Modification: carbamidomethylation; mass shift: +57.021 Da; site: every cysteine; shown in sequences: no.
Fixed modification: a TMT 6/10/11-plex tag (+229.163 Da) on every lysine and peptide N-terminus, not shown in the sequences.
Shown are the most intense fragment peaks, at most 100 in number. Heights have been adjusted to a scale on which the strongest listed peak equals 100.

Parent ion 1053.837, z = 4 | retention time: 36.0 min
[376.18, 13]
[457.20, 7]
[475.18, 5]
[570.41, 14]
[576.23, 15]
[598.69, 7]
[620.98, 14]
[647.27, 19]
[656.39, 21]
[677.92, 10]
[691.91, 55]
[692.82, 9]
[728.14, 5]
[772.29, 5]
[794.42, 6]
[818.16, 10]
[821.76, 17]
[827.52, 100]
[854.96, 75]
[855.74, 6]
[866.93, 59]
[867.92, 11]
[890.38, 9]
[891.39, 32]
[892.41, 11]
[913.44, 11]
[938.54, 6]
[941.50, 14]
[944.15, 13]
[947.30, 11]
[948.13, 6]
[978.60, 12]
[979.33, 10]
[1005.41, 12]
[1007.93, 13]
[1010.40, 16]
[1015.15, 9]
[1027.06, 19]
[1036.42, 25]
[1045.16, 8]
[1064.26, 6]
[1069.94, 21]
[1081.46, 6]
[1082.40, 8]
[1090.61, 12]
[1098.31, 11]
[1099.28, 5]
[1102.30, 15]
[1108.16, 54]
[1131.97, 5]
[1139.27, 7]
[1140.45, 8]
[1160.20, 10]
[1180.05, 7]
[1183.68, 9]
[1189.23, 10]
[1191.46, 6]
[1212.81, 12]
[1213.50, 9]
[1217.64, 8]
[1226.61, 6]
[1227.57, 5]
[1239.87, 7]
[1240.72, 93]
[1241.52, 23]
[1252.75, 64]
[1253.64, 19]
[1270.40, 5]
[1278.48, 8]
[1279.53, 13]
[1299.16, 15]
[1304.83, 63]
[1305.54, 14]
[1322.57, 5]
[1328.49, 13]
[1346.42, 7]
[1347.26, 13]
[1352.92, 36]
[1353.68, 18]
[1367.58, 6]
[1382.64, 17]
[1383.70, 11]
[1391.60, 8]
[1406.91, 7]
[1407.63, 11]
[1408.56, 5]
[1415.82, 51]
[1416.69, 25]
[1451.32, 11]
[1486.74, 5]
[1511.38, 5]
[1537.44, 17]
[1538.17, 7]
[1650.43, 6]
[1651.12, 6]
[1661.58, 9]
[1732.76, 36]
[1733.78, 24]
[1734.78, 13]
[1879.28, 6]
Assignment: APASKPETAAPNDANGTAKPPFLSGENPFATVK
Confidence: 99%
Modifications: only the fixed ones; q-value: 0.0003; From protein: BAR/IMD domain-containing adapter protein 2-like 1 (BAIAP2L1, Q9UHR4); Position in protein: 464-496; Observed mass: 4211.319 Da; Stretches of unproven order: P2-K5, N12-D13, A18-K19, P20-F22, G25-E26
Marked peaks:
* 376.18 = y1
* 475.18 = y2
* 576.23 = y3
* 647.27 = y4
* 794.42 = y5
* 891.39 = y6
* 1005.41 = y7
* 1191.46 = y9
* 1278.48 = y10
* 1391.60 = y11
* 1732.76 = y14
* 866.93 = y14^2+
* 1081.46 = y16^2+
* 1131.97 = y17^2+
* 1160.20 = y18^2+
* 1252.75 = y20^2+
* 1367.58 = y22^2+
* 1415.82 = y23^2+
* 944.15 = y23^3+
* 1451.32 = y24^2+
* 1486.74 = y25^2+
* 1537.44 = y26^2+
* 1650.43 = y28^2+
* 1304.83 = y32^3+
* 913.44 = b5
* 1010.40 = b6
* 570.41 = b7^2+
* 620.98 = b8^2+
* 656.39 = b9^2+
* 1382.64 = b10
* 691.91 = b10^2+
* 854.96 = b13^2+
* 890.38 = b14^2+
* 947.30 = b15^2+
* 1240.72 = b19^2+
* 827.52 = b19^3+
* 1511.38 = b24^2+
* 1007.93 = b24^3+
* 1069.94 = b26^3+
* 1661.58 = b27^2+
* 1108.16 = b27^3+
* 1140.45 = b28^3+
* 1189.23 = b29^3+
* 892.41 = y6 iso1
* 1383.70 = b10 iso1
* 1733.78 = y14 iso1

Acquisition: Taxon: Homo sapiens. Urea lysis, in-solution tryptic digestion, SepPAK cleanup, TMT10plex labelling, trimodal mixed-mode fractionation into 32 fractions; DDA multi-notch MS3 on Orbitrap Fusion Lumos, 1 h gradient per fraction. Protein cleavage by trypsin. Setup: Orbitrap Fusion Lumos, CID. Fragments were measured at unit resolution, so match them within 0.5 m/z.